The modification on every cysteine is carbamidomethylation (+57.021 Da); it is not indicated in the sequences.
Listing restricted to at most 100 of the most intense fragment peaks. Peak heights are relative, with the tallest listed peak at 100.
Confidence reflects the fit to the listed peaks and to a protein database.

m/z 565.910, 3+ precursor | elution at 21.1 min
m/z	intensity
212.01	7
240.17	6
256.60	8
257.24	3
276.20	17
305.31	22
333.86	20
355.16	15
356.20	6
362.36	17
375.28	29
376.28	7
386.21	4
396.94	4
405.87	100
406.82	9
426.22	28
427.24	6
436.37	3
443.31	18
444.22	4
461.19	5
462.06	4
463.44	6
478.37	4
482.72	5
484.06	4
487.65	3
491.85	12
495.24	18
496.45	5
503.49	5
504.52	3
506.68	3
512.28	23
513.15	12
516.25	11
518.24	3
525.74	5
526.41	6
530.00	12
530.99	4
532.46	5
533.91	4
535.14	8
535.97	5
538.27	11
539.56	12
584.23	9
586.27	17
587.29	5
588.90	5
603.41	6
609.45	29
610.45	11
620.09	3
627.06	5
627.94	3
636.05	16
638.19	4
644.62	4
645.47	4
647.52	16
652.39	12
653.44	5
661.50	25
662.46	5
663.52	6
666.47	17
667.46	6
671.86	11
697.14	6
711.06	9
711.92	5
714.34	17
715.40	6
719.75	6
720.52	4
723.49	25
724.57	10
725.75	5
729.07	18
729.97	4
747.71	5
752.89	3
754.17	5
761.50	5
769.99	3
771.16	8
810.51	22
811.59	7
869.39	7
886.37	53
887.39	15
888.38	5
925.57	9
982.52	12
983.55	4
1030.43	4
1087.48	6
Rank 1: QEDACQGD[Dehydrated]SGGPHVTR
Confidence: 15%
Could also be: QED[Dehydrated]ACQGDSGGPHVTR - 10%; QE[Dehydrated]DACQGDSGGPHVTR - 5%
The fragments leave the site open.
Precursor neutral mass: 1694.708 Da
Assigned peaks (top candidate):
276.20,y2
375.28,y3
512.28,y4
609.45,y5
305.31,y5^2
666.47,y6
333.86,y6^2
723.49,y7
362.36,y7^2
810.51,y8
405.87,y8^2
886.37,b8
1030.43,b10
1087.48,b11
661.50,b13^2
240.17,b2-H2O
355.16,b3-H2O
426.22,b4-H2O
586.27,b5-H2O
714.34,b6-H2O
652.39,b13-H2O^2
711.06,b14^2 or y14-H2O^2
376.28,y3 M+1
610.45,y5 M+1
667.46,y6 M+1
724.57,y7 M+1
811.59,y8 M+1
887.39,b8 M+1

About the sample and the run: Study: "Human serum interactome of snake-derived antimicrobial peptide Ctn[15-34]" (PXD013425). The analysed material came from Homo sapiens. Affinity-purified serum proteins reduced (DTT), alkylated (iodoacetamide), trypsin-digested in solution, desalted on UltraMicroSpin columns, analysed by LC-MS/MS on an LTQ-Orbitrap Velos Pro. The protease here was trypsin. These are CID spectra acquired on LTQ Orbitrap Velos. Fragments were measured at unit resolution, so match them within 0.5 m/z.